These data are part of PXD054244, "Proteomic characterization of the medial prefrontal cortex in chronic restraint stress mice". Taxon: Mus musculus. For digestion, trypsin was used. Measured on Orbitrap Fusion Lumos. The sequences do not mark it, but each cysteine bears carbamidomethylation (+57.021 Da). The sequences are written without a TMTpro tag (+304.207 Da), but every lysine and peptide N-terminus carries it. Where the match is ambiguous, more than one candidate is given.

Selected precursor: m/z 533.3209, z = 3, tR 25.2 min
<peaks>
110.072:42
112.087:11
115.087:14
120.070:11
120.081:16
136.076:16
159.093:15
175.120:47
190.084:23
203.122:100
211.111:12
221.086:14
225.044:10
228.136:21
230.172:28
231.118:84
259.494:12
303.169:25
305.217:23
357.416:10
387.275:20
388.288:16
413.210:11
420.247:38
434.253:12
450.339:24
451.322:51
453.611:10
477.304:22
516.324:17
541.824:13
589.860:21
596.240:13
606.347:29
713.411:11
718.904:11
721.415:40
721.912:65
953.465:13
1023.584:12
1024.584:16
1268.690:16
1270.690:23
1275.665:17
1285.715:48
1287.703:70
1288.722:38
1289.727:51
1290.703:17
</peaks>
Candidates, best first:
#1 DTKEEVLR (98%)
Modifications: only the fixed ones | Mass error: +4.8 ppm | Explained intensity: 19% | Bond coverage: 5 of 7 | Stretches of unproven order: T2-K3, V6-L7
Interpreted peaks:
  112.087 R-17 immonium
  175.120 y1
  305.217 whole tag
  387.275 y3
  420.247 b1
  477.304 b3^2
  516.324 y4
  541.824 b4^2
  589.860 y7^2
  606.347 b5^2